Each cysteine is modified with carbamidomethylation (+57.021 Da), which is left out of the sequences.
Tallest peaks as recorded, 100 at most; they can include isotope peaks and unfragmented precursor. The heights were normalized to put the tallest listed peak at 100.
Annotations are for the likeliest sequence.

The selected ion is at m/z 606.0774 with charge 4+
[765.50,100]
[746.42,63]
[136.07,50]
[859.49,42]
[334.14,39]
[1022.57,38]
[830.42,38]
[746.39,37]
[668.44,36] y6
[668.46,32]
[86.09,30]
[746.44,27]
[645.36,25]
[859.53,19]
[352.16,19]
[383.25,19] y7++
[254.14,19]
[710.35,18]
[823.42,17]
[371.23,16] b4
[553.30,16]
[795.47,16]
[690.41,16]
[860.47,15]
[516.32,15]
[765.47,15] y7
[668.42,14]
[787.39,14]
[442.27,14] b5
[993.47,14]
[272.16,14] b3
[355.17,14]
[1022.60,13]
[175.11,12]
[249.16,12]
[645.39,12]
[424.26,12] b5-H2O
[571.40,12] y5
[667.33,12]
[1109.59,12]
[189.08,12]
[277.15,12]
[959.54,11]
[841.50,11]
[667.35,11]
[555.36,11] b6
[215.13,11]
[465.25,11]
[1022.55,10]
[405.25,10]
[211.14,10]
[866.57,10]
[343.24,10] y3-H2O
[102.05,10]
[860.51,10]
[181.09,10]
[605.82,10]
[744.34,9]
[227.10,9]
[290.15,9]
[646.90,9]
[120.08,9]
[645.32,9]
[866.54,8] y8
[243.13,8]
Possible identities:
* ASLVALPEQTASEEETPPPLLTK | 90%
Molecular formula: C107H177N25O38
Bond coverage: 8 of 22
Source protein: Apoptotic chromatin condensation inducer in the nucleus (ACIN1, Q9UKV3)
Protein positions: 399-421
Residues whose order the peaks leave open: A1-L3, P7-E15, P19-K23

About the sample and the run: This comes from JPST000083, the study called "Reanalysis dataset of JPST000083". Species sampled: Homo sapiens. iPSC protein digest analysed without prefractionation on a two-meter monolithic silica C18 capillary column coupled to a TripleTOF 5600; data searched with ProteinPilot, X!Tandem and Comet against UniProt/Swiss-Prot human. The sample: strain: 414C2 induced pluripotent stem cell line; material: cells. Proteolytic enzyme: trypsin. Instrument: TripleTOF 5600.